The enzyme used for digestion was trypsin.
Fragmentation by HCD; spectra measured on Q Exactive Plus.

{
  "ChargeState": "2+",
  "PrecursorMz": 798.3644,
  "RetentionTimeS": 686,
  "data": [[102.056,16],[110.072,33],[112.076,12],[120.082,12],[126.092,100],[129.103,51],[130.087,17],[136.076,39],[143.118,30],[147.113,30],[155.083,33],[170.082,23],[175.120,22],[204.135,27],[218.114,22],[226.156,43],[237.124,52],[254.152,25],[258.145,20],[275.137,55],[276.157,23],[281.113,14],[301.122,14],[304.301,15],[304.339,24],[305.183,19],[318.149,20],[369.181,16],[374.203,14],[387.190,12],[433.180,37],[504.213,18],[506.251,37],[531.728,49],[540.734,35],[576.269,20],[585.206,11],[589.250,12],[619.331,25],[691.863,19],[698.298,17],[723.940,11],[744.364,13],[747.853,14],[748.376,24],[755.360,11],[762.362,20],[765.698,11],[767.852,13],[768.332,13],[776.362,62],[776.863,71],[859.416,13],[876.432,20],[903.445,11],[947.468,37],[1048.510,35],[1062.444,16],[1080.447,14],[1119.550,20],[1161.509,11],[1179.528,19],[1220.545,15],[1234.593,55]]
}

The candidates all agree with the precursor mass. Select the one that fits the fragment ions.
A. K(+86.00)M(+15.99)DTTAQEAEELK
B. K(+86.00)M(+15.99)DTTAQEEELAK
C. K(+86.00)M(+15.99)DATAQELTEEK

Choice C (K(+86.00)M(+15.99)DATAQELTEEK).

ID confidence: secure
Identified fragments: y1 = 147.113 | y2 = 276.157 | y4 = 506.251 | y5 = 619.331 | y6 = 748.376 | y7 = 876.432 | y8 = 947.468 | y9 = 1048.510 | y10 = 1119.550 | y11 = 1234.593 | y1-H2O = 129.103 | y1-NH3 = 130.087 | y2-H2O = 258.145 | y3-H2O = 387.190 | y7-NH3 = 859.416 | immonium E = 102.056